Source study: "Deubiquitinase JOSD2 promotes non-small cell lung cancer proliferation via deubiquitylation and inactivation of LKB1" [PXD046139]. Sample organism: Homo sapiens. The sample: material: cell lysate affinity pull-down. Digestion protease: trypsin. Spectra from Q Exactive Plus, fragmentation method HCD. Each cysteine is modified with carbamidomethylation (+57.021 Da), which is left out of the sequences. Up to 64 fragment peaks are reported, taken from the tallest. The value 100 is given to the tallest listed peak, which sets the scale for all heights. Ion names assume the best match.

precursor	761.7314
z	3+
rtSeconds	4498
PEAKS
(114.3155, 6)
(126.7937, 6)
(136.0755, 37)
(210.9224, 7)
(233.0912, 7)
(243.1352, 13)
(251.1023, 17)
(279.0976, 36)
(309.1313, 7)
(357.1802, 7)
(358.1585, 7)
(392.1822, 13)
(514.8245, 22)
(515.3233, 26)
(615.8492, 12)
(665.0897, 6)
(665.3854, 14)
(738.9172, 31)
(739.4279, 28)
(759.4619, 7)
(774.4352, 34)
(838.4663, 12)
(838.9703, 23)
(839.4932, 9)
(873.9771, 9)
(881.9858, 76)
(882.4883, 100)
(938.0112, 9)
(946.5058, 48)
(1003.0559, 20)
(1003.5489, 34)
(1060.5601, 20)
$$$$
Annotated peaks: [(136.08, "immonium Y"), (243.14, "int LE"), (251.10, "a(2)"), (279.10, "b(2)"), (358.16, "int DLE"), (392.18, "b(3)"), (514.82, "y(8)(2+)"), (515.32, "y(4)"), (615.85, "y(10)(2+)"), (665.39, "y(11)(2+)"), (738.92, "y(12)(2+)"), (759.46, "y(6)"), (774.44, "y(13)(2+)"), (838.47, "y(14)(2+)"), (838.97, "y(14)(2+) 13C"), (881.99, "y(15)(2+)"), (882.49, "y(15)(2+) 13C"), (946.51, "y(16)(2+)"), (1003.06, "y(17)(2+)"), (1003.55, "y(17)(2+) 13C"), (1060.56, "y(18)(2+)")]
ID: YDLESQAFVSDLRPFLLNR (0.99)
Mods: none | Calculated monoisotopic mass: 2282.1695 Da | Share of listed intensity explained: 86% | Bond coverage: 12 of 18 | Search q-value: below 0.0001 | Neutral mass: 2282.172 Da